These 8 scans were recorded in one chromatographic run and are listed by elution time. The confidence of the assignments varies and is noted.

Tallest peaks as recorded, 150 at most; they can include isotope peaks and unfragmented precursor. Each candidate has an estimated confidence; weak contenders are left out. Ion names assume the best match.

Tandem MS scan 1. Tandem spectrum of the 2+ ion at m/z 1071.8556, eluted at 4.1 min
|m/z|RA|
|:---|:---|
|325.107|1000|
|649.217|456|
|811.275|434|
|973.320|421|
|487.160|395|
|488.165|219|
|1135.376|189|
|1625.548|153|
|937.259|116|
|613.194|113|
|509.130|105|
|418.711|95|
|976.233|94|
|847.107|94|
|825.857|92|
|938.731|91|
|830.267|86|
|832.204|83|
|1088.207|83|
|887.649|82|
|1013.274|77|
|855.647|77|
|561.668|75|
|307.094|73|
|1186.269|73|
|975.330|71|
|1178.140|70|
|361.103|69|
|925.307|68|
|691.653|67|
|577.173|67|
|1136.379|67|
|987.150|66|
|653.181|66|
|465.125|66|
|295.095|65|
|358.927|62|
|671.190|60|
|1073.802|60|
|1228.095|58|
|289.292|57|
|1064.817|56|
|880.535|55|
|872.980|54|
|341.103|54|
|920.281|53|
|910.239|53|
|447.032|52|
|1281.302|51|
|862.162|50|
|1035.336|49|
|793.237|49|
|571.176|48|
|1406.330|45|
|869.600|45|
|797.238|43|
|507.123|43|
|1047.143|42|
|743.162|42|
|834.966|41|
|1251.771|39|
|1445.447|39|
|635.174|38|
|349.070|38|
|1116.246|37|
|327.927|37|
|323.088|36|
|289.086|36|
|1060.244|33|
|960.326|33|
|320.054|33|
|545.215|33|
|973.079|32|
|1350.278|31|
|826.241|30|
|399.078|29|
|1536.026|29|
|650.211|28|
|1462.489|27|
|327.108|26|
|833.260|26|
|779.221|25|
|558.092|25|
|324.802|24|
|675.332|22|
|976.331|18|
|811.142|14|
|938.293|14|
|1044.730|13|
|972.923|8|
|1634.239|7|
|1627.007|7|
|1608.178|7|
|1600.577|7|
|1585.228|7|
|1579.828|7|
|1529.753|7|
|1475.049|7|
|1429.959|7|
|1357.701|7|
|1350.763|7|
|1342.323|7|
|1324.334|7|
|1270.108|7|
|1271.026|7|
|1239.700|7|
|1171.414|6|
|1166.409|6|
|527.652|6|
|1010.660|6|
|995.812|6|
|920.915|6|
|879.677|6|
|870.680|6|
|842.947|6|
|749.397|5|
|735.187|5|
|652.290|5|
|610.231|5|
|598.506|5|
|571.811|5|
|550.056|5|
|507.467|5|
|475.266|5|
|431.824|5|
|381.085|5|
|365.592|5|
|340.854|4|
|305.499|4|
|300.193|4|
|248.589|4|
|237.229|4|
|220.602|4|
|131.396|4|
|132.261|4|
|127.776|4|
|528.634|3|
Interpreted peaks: no assignments
Proposed sequence: unidentified

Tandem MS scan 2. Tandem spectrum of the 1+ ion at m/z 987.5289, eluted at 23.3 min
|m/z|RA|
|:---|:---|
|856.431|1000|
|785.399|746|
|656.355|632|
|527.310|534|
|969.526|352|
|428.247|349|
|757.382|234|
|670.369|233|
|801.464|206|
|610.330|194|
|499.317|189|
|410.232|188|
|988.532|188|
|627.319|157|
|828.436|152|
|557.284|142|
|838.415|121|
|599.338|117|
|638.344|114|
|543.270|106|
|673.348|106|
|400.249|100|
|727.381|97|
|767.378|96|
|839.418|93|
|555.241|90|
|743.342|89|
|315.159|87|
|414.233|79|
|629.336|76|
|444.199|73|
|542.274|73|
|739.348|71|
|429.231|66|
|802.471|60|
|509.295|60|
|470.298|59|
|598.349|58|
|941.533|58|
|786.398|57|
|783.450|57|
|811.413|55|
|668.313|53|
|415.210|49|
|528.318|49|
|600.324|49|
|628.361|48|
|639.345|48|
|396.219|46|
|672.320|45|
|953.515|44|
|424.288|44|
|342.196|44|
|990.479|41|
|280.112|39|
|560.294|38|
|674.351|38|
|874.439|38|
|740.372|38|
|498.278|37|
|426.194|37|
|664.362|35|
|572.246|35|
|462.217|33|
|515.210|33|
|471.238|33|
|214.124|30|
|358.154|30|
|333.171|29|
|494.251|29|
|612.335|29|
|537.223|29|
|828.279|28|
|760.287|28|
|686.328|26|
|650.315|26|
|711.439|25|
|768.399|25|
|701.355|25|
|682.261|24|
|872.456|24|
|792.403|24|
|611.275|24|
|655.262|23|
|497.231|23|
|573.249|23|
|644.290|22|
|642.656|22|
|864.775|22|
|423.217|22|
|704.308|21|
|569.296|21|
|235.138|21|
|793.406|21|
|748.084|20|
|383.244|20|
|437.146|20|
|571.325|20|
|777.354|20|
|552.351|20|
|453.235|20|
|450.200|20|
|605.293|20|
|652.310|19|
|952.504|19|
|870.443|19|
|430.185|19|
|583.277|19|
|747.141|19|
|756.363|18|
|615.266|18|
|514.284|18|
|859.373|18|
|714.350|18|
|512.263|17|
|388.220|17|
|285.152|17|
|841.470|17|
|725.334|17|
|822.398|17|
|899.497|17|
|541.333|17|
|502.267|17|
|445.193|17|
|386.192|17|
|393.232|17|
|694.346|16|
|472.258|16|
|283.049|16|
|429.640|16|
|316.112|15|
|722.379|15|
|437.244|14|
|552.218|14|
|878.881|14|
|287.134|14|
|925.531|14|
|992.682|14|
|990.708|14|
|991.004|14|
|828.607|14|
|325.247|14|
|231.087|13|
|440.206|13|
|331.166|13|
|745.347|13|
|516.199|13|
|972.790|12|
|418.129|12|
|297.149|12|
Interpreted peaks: 560.29: y(5), 801.46: y(7), 315.16: b(3), 428.25: b(4), 527.31: b(5), 656.36: b(6), 785.40: b(7), 856.43: b(8), 542.27: y(5)-H2O, 783.45: y(7)-H2O, 410.23: b(4)-H2O, 509.30: b(5)-H2O, 638.34: b(6)-H2O, 767.38: b(7)-H2O, 838.42: b(8)-H2O, 400.25: a(4), 499.32: a(5), 628.36: a(6), 828.44: a(8), 969.53: parent-H2O, 342.20: internal LVE, 358.15: internal VEE, 470.30: internal EKLV, 471.24: internal LVEE, 528.32: b(5)+i, 639.35: b(6)-H2O+i, 786.40: b(7)+i, 802.47: y(7)+i, 839.42: b(8)-H2O+i
Proposed sequence: GEKLVEEAL
Assignment confidence: fairly confident, 90%
Close rivals: GEKVLEEAL [doubtful, 5%]
Another sequence also explains some of the peaks.
Cleavages seen: 7 of 8; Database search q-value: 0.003; Protein match: Interferon-induced protein with tetratricopeptide repeats 2 (IFIT2, P09913)

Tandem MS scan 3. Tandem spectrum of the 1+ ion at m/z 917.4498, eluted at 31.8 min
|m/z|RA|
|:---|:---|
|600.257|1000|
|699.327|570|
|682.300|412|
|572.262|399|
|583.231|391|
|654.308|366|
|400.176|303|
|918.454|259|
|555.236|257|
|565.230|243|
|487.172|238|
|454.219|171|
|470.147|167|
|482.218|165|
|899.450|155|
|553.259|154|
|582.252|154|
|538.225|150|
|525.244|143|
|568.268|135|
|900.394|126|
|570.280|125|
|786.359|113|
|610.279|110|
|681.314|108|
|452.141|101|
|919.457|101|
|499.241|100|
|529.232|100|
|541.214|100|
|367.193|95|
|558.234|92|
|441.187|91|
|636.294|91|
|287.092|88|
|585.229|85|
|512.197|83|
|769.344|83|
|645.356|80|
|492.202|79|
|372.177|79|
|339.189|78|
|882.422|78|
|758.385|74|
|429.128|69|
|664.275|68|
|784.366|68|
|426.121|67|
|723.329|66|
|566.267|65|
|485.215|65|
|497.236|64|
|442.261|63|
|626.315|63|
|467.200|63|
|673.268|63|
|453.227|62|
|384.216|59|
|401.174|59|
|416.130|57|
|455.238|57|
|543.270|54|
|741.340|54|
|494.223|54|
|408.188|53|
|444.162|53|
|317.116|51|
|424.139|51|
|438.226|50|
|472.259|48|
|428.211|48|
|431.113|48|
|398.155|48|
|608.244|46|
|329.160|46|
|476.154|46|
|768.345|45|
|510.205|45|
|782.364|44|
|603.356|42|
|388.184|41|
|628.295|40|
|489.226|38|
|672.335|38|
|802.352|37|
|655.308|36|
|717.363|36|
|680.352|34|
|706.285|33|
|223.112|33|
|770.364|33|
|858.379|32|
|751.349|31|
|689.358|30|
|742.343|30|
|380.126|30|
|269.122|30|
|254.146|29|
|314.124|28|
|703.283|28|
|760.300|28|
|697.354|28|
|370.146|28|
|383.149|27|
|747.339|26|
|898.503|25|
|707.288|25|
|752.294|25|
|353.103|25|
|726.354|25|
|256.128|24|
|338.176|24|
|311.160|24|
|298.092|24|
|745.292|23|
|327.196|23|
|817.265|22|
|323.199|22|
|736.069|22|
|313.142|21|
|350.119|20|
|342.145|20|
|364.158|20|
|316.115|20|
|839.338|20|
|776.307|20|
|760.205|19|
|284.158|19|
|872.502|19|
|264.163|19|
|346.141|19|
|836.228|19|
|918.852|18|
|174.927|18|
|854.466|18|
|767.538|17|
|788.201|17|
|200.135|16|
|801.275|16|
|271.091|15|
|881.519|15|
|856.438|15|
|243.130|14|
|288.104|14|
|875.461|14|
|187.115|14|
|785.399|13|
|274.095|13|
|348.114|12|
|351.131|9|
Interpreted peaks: 717.36: y(7), 316.12: b(3), 487.17: b(5), 600.26: b(6), 699.33: b(7), 786.36: b(8), 470.15: b(5)-NH3, 582.25: b(6)-H2O, 583.23: b(6)-NH3, 681.31: b(7)-H2O, 682.30: b(7)-NH3, 768.35: b(8)-H2O, 769.34: b(8)-NH3, 572.26: a(6), 899.45: parent-H2O, 287.09: internal DGN, 327.20: internal NLV, 384.22: internal GNLV, 400.18: internal DGNL, 401.17: internal DGNL+i
Proposed sequence: AEDGNLVSL
Assignment confidence: fairly confident, 95%
Cleavages seen: 6 of 8; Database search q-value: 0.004; Protein match: Uncharacterized protein C22orf15 (C22orf15, Q8WYQ4)

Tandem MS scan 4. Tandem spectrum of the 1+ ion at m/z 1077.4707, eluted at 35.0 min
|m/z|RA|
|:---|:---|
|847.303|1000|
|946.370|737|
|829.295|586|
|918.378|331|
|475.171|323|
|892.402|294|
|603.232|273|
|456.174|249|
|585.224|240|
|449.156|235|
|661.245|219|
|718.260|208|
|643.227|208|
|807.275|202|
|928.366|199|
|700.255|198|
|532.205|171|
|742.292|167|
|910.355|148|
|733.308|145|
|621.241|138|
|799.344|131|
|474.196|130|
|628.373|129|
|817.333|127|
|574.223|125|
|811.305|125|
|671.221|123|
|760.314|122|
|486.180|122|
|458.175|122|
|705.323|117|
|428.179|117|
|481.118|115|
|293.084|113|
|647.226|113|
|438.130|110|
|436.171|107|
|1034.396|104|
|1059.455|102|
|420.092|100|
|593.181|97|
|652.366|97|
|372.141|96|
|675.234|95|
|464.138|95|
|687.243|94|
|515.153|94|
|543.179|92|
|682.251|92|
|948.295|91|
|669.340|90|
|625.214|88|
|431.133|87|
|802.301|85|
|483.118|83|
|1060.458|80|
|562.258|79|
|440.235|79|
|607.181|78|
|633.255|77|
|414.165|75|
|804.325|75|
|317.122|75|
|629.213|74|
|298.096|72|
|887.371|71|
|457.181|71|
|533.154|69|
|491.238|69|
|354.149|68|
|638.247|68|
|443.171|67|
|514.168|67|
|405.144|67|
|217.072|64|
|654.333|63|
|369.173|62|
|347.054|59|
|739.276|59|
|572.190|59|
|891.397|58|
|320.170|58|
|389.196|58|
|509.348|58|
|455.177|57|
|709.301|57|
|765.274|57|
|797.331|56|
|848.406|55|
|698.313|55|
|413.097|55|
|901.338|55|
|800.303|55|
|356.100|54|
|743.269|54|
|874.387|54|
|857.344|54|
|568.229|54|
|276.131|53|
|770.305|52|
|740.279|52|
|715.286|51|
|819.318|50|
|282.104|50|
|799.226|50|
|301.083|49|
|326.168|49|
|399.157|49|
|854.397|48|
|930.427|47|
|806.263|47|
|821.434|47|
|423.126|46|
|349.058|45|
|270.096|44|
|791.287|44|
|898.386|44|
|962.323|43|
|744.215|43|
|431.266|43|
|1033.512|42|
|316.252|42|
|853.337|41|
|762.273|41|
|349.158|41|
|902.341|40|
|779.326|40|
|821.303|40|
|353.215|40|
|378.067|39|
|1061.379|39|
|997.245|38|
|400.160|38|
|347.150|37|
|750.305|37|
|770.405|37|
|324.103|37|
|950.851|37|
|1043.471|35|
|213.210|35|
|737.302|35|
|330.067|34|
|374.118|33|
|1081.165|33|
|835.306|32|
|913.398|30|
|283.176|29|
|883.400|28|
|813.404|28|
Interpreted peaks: 705.32: y(6), 891.40: y(7), 474.20: b(4), 603.23: b(5), 718.26: b(6), 847.30: b(7), 946.37: b(8), 585.22: b(5)-H2O, 700.26: b(6)-H2O, 829.30: b(7)-H2O, 928.37: b(8)-H2O, 819.32: a(7), 918.38: a(8), 1059.46: parent-H2O, 356.10: internal EDE-H2O, 374.12: internal EDE, 532.21: internal WTED, 1060.46: parent-H2O+i
Proposed sequence: GEWTEDEVL
Assignment confidence: confident, 98%
Cleavages seen: 7 of 8; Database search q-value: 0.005; Protein match: Calcyphosin (CAPS, Q13938)

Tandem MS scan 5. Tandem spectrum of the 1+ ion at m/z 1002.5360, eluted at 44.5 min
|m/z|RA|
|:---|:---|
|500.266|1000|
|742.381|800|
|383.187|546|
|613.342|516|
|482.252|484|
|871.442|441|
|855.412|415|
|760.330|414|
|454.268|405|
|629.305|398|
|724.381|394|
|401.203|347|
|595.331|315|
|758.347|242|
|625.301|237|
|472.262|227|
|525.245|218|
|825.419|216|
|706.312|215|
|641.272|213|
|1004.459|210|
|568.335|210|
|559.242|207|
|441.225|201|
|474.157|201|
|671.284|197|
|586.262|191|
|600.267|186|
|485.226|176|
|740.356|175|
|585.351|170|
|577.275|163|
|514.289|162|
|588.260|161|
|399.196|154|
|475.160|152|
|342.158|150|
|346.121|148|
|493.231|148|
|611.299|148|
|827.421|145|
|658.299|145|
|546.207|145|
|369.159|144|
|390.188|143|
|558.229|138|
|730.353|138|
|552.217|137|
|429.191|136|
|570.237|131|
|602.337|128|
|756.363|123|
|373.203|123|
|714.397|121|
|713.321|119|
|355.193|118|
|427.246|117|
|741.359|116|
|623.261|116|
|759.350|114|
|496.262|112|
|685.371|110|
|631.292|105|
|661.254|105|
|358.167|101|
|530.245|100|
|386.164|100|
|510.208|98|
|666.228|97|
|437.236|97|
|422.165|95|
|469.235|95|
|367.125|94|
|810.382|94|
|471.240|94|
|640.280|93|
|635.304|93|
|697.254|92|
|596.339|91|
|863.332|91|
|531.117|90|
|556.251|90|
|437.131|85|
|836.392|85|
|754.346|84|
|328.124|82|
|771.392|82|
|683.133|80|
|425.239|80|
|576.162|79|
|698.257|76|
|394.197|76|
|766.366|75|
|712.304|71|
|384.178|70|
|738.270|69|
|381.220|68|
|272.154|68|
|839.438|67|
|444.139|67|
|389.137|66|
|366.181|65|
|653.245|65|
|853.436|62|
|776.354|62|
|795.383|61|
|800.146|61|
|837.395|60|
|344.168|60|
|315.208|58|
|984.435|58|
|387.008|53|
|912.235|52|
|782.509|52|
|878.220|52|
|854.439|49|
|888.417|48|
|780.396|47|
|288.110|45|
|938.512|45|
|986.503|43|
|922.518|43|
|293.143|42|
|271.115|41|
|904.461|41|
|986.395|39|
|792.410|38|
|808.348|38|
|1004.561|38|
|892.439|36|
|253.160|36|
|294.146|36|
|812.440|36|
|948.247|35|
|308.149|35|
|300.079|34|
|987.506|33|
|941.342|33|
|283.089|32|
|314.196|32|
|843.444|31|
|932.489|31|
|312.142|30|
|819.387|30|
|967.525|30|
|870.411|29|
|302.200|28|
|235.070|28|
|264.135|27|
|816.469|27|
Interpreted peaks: 390.19: y(3), 602.34: y(5), 401.20: b(4), 514.29: b(5), 613.34: b(6), 742.38: b(7), 871.44: b(8), 471.24: y(4)-H2O, 685.37: y(6)-H2O, 383.19: b(4)-H2O, 595.33: b(6)-H2O, 724.38: b(7)-H2O, 853.44: b(8)-H2O, 272.15: a(3), 373.20: a(4), 714.40: a(7), 843.44: a(8), 358.17: internal VEE, 596.34: b(6)-H2O+i, 854.44: b(8)-H2O+i
Proposed sequence: GIETLVEEL
Assignment confidence: doubtful, 35%
Close rivals: TGELIVEEL [doubtful, 30%]; GETIVIEEL [doubtful, 25%]
Another sequence also explains some of the peaks.

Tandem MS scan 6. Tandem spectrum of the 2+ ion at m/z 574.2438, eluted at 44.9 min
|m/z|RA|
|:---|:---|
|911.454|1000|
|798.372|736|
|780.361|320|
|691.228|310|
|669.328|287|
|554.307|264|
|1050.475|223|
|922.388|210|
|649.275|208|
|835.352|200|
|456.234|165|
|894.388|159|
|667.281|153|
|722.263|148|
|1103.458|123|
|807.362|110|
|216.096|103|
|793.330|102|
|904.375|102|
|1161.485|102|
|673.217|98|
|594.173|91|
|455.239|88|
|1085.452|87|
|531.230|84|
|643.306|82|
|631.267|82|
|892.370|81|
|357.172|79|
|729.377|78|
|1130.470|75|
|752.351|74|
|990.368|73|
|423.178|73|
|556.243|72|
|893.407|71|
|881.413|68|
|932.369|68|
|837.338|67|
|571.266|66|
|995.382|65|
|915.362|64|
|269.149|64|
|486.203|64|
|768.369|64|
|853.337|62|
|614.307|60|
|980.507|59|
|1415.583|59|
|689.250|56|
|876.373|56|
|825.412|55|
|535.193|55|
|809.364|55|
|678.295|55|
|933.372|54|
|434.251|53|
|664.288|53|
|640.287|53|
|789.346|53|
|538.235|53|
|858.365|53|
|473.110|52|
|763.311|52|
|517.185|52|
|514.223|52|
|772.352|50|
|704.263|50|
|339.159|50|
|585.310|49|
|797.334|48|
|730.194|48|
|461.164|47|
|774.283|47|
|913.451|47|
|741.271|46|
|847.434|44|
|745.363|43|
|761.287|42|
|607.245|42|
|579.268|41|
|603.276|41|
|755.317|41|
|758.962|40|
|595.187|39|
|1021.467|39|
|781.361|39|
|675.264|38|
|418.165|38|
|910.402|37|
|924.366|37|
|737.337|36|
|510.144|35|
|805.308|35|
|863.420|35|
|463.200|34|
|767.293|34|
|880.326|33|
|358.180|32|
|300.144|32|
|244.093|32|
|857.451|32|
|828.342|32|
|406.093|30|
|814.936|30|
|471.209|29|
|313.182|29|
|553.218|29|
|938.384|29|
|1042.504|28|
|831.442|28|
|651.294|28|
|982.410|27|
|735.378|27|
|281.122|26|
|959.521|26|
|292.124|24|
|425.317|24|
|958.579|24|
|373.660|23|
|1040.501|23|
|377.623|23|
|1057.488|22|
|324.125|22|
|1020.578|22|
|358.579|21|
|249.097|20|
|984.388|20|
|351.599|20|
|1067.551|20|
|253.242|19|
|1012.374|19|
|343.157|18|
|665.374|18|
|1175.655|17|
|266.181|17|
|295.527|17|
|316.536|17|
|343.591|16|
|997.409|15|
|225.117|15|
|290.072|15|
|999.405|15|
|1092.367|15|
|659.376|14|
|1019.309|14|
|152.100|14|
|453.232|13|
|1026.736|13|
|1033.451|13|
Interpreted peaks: no assignments
Proposed sequence: unassigned

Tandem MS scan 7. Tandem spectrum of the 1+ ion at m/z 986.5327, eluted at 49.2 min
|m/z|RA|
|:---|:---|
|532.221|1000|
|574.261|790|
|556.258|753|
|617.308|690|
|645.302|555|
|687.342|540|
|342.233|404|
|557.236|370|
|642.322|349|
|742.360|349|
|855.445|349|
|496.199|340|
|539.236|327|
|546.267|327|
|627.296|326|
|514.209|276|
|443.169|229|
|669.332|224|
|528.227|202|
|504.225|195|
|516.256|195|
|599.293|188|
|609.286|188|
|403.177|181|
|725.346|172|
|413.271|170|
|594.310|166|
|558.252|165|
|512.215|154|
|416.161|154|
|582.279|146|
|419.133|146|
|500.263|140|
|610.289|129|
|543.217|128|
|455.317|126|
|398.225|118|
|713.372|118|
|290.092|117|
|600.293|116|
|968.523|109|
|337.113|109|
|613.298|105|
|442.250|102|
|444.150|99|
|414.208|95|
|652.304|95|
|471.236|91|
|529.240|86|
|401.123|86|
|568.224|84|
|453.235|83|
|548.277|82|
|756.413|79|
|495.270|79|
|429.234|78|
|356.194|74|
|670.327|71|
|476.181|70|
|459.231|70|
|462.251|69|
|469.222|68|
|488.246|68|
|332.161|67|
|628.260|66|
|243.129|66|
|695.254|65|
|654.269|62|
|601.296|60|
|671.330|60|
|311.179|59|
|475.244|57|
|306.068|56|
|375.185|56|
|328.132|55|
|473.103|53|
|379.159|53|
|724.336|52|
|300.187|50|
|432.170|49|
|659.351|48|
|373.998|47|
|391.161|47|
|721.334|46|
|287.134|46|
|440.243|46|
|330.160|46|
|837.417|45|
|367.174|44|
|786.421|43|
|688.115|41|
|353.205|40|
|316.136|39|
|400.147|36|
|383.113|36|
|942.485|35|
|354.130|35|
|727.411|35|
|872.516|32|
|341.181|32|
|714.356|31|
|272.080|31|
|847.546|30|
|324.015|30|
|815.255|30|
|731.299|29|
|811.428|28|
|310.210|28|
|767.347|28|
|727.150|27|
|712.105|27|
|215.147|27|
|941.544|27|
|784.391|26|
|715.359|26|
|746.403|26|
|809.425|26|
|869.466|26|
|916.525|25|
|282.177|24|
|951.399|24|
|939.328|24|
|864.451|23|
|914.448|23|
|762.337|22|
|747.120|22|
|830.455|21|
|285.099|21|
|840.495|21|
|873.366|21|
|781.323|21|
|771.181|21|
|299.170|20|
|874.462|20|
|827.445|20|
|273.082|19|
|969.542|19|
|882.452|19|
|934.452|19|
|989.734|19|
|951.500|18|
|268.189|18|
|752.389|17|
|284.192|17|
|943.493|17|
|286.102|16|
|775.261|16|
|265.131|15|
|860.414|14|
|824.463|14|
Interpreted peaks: 342.23: y(3), 455.32: y(4), 243.13: b(2), 330.16: b(3), 532.22: b(5), 645.30: b(6), 742.36: b(7), 855.45: b(8), 514.21: b(5)-H2O, 627.30: b(6)-H2O, 724.34: b(7)-H2O, 837.42: b(8)-H2O, 504.23: a(5), 617.31: a(6), 714.36: a(7), 827.45: a(8), 968.52: parent-H2O, 272.08: internal SSD-H2O, 290.09: internal SSD, 403.18: internal SSDL, 419.13: internal ESSD, 715.36: a(7)+i, 969.54: parent-H2O+i
Proposed sequence: IESSDLPLL
Assignment confidence: fairly confident, 85%
Close rivals: SSEVELPLL [doubtful, 10%]
Another sequence also explains some of the peaks.
Cleavages seen: 6 of 8; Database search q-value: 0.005; Protein match: Folliculin-interacting protein 1 (FNIP1, Q8TF40)

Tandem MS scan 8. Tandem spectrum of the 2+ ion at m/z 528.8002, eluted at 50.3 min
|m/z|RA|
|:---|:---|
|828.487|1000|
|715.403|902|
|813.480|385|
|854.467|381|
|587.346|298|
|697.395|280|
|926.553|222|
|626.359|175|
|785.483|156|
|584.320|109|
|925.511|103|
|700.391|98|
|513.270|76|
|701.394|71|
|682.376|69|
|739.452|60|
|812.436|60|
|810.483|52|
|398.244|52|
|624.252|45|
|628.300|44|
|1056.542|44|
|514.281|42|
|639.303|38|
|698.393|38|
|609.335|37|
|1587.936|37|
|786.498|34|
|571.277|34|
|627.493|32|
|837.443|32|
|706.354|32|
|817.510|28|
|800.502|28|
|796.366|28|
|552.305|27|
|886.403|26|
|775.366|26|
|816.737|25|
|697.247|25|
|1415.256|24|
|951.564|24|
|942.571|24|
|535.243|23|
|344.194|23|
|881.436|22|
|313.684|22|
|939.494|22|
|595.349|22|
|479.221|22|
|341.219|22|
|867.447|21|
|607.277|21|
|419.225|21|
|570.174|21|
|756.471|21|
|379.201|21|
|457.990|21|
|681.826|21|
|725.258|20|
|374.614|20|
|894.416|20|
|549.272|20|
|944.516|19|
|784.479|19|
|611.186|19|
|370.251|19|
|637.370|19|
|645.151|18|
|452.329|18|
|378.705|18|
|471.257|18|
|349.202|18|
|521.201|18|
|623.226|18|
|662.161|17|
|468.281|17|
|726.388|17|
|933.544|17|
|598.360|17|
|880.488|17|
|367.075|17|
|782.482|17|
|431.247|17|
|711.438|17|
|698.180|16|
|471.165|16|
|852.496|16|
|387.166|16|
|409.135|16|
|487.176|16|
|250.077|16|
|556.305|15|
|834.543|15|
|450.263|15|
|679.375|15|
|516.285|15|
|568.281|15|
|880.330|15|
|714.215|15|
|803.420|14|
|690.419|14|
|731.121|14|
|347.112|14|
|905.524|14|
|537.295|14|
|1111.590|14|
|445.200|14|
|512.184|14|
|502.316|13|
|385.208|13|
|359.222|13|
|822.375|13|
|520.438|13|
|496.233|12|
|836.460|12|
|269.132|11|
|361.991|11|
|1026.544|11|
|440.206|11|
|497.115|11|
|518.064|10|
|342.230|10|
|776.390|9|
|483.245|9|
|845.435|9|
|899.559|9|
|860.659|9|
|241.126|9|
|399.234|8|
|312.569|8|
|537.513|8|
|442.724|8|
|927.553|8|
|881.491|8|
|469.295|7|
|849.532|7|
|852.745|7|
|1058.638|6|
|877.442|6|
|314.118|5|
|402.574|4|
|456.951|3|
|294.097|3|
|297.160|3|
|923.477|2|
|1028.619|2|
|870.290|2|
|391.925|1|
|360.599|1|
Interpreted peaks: 431.25: y(4), 587.35: y(5), 715.40: y(6), 828.49: y(7), 626.36: b(5), 313.68: b(5)²⁺, 854.47: b(7), 925.51: b(8), 697.40: y(6)-H2O, 349.20: y(6)-H2O²⁺, 810.48: y(7)-H2O, 609.34: b(5)-NH3, 836.46: b(7)-H2O, 837.44: b(7)-NH3, 419.23: b(7)-NH3²⁺, 598.36: a(5), 398.24: internal LQR, 513.27: internal QRLD, 514.28: internal QRLD+i, 698.39: y(6)-H2O+i
Proposed sequence: DLLQRLDAL
Assignment confidence: confident, 99%
Cleavages seen: 6 of 8; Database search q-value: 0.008; Protein match: ADP-sugar pyrophosphatase (NUDT5, Q9UKK9)
Probable co-eluting peptide: REIITSILL (2+), giving 399.23: b(3), 700.39: b(6), 813.48: b(7), 926.55: b(8)

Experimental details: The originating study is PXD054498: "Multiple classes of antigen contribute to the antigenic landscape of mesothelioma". Sample organism: Homo sapiens. Pleural effusion cells lysed; HLA class I complexes immunoprecipitated with W6/32 on Protein A resin, eluted with 10% acetic acid, filtered through a 5 kDa cutoff; Evosep One Whisper 20 SPD, timsTOF Pro 2 DDA with iRT peptides. Sample details: material: pleural effusion cells; clinical group: epithelioid malignant pleural mesothelioma; extract: HLA class I peptides (W6/32 immunoprecipitation). No enzymatic digestion preceded the measurement of these peptides. Mass spectrometer used: Bruker Daltonics timsTOF series.